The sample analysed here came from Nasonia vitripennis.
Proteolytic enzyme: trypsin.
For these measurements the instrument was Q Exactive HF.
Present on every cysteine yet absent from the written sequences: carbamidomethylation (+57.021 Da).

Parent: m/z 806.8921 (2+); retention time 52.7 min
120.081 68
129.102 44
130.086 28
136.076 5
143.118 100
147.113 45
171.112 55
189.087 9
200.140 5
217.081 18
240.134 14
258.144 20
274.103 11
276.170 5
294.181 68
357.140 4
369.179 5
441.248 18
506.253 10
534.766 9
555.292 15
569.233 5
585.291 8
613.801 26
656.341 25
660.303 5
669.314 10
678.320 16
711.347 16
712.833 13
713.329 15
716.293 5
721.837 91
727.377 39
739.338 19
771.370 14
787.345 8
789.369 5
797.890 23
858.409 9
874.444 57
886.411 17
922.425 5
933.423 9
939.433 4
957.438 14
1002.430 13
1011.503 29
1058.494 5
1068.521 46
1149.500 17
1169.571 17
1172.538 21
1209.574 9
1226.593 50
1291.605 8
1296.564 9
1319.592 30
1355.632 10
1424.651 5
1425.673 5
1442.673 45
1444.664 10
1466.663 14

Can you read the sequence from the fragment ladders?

Neutral precursor mass: 1611.770 Da, from m/z 806.8921 at charge 2+.

From the C-terminus, the y series, with water plus one proton (19.018) as its origin:
y1 147.113: +128.095 = K
y2 294.181: +147.068 = F
y3 441.248: +147.067 = F
y4 555.292: +114.044 = N
y5 656.341: +101.049 = T
y6 727.377: +71.036 = A
y7 874.444: +147.067 = F
y8 1011.503: +137.059 = H
y9 1068.521: +57.018 = G
y10 1169.571: +101.050 = T
y11 1226.593: +57.022 = G
y12 1355.632: +129.039 = E
y13 1442.673: +87.041 = S
Intact peptide (MH+) less the final y ion: 170.10 = possibly A + V, or G + L/I (order not shown)

b series (read from the N-terminus; start 1.007, a proton):
b2 171.112: +170.105 = possibly A + V, or G + L/I (order not shown)
b3 258.144: +87.032 = S
b ion 739.338: +481.194 = a gap that this step does not resolve
b ion 886.411: +147.073 = F
b ion 957.438: +71.027 = A
b ion 1058.494: +101.056 = T
b ion 1172.538: +114.044 = N
b ion 1319.592: +147.054 = F
b ion 1466.663: +147.071 = F
Spacing between the final b ion and MH+ minus water: 128.10 = K

What the steps support is [gap 170.105]SEGTGHFATNFFK; they leave the rest open.

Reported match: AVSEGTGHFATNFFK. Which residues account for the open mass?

AV accounts for the 170.105 gap (calc. 170.106).
Peptide mass: 1611.768 Da (calculated).

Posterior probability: 0.99
Labelled peaks: 143.118 a2+; 721.837 y13++; 294.181 y2+; 120.081 immonium F; 874.444 y7+; 171.112 b2+; 1226.593 y11+; 1068.521 y9+; 147.113 y1+; 1442.673 y13+; 129.102 y1-H2O+; 727.377 y6+; 1319.592 b13+; 1011.503 y8+; 130.086 y1-NH3+; 613.801 y11++; 656.341 y5+; 797.890 precursor-H2O++; 1172.538 b12+; 258.144 b3+; 739.338 b8+; 441.248 y3+; 217.081 int SE; 1169.571 y10+; 886.411 b9+; 678.320 y12++; 555.292 y4+; 713.329 y13-NH3++; 1466.663 b14+; 771.370 y14++; 240.134 b3-H2O+; 957.438 b10+; 712.833 y13-H2O++; 274.103 int SEG; 506.253 y8++; 1355.632 y12+; 669.314 y12-H2O++; 189.087 int SE-CO; 858.409 a9+; 1209.574 y11-NH3+; 534.766 y9++; 1291.605 a13+; 585.291 y10++; 276.170 y2-H2O+; 660.303 b13++; 1424.651 y13-H2O+; 1058.494 b11+; 369.179 b4-H2O+; 939.433 b10-H2O+